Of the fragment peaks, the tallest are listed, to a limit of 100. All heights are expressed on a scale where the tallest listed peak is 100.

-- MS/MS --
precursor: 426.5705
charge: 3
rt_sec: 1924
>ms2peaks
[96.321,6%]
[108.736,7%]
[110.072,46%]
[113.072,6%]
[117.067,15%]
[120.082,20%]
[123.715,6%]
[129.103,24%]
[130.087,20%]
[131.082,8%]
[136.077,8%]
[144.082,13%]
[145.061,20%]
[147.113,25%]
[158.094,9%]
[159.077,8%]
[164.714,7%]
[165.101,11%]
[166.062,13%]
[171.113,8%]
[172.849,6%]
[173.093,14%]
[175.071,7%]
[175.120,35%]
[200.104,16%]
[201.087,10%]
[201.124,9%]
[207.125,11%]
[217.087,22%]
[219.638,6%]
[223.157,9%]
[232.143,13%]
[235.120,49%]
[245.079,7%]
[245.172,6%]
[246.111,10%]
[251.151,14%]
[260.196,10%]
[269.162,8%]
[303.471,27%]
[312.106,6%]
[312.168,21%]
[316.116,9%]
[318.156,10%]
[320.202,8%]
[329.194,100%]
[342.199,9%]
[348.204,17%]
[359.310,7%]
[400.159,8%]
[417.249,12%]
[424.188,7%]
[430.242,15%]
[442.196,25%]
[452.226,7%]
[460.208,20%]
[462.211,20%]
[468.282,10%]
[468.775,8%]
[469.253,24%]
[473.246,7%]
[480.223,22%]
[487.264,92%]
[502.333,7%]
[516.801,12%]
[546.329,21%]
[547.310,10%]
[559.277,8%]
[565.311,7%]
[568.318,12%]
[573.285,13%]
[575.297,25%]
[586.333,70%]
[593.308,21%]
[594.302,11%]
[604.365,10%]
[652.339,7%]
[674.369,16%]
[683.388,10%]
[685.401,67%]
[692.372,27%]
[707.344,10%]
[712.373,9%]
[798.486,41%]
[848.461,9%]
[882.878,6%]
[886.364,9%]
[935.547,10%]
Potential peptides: {"SGTPHIVVGTPGR": "99%"}
Modified residues: none
Elemental formula: C55H92N18O17
Calculated monoisotopic mass: 1276.6888 Da
Precursor mass error: +0.7 ppm
Matched intensity: 61%
Residues the ladder does not order: S1-G2
Peaks accounted for: y1 at 175.12 | y2 at 232.14 | y3 at 329.19 | y3 2+ at 165.10 | y4 at 430.24 | y5 at 487.26 | y6 at 586.33 | y7 at 685.40 | y8 at 798.49 | y9 at 935.55 | y9 2+ at 468.28 | y10 2+ at 516.80 | b2 at 145.06 | b3 at 246.11 | b5 at 480.22 | b6 at 593.31 | b7 at 692.37 | b9 at 848.46 | y1-NH3 at 158.09 | y3-NH3 at 312.17 | y5-H2O at 469.25 | y6-H2O at 568.32 | b5-H2O at 462.21 | b6-H2O at 575.30 | b7-H2O at 674.37 | a2 at 117.07 | a5 at 452.23 | a6 at 565.31 | internal GT-CO at 131.08 | internal GT at 159.08 | internal PH-CO at 207.13 | internal HI-CO at 223.16 | internal PH at 235.12 | internal HI at 251.15 | internal PHI at 348.20 | Imm-H at 110.07

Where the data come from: Material from Drosophila melanogaster was analysed. Experimental condition: material: cultured cells; medium: Schneider's Drosophila medium; time: 48 h. The peptides result from digestion with trypsin. Fragmentation was carried out by HCD, with Q Exactive HF as the instrument.